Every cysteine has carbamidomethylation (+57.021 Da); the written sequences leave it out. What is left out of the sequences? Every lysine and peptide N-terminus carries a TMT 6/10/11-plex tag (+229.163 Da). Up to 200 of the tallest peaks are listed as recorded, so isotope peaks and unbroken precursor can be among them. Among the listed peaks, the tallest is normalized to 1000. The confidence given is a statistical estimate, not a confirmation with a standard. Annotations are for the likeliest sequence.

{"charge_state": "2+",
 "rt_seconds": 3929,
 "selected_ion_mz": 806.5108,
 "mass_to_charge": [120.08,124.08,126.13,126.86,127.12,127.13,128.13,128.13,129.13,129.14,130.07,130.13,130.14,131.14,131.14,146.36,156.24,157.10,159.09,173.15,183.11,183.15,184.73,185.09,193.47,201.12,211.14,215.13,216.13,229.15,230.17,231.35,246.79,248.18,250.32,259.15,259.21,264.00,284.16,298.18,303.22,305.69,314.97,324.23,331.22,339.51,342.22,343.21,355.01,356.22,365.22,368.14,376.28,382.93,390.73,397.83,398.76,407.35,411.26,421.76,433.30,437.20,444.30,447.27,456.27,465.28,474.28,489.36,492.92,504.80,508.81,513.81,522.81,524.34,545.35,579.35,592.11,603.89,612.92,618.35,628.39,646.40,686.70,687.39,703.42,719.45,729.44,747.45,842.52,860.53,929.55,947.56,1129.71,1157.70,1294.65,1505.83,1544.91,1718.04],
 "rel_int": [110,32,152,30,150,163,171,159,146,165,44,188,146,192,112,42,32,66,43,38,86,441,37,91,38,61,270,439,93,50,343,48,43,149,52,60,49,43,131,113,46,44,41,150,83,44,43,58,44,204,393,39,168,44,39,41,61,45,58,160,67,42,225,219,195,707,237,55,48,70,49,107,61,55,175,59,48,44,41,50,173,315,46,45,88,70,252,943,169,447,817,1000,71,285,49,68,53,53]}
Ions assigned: tag reporter at 126.13 | tag reporter at 127.12 | tag reporter at 127.13 | tag reporter at 128.13 | tag reporter at 128.13 | tag reporter at 129.13 | tag reporter at 129.14 | tag reporter at 130.13 | tag reporter at 130.14 | tag reporter at 131.14 | tag reporter at 131.14 | int. SP-CO at 157.10 | int. IS-H2O at 183.11 | int. SP at 185.09 | int. IS at 201.12 | y2-H2O at 211.14 | y2 at 229.15 | intact tag at 230.17 | int. ISP at 298.18 | a1 at 303.22 | y3-H2O at 324.23 | b1 at 331.22 | int. ISPL at 411.26 | b2 at 444.30 | b3 at 545.35 | b4-H2O at 628.39 | b4 at 646.40 | a5 at 719.45 | b5-H2O at 729.44 | b5 at 747.45 | b6-H2O at 842.52 | b6 at 860.53 | b7-H2O at 929.55 | b7 at 947.56 | a9 at 1129.71 | b9 at 1157.70
Peptide candidates: {"TITTTISPLLLIP": 0.99}
Monoisotopic mass: 1611.0062 Da; Intensity explained: 57%; Bonds covered: 9 of 12; Organism: Rattus norvegicus; Precursor neutral mass: 1611.007 Da; Stretches of unproven order: P8-L9, I12-P13

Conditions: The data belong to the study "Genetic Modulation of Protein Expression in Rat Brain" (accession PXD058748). Organism(s): Rattus norvegicus. Experimental condition: material: whole brain. The peptides come from proteins digested with trypsin. Spectra were recorded on Orbitrap Fusion using HCD fragmentation.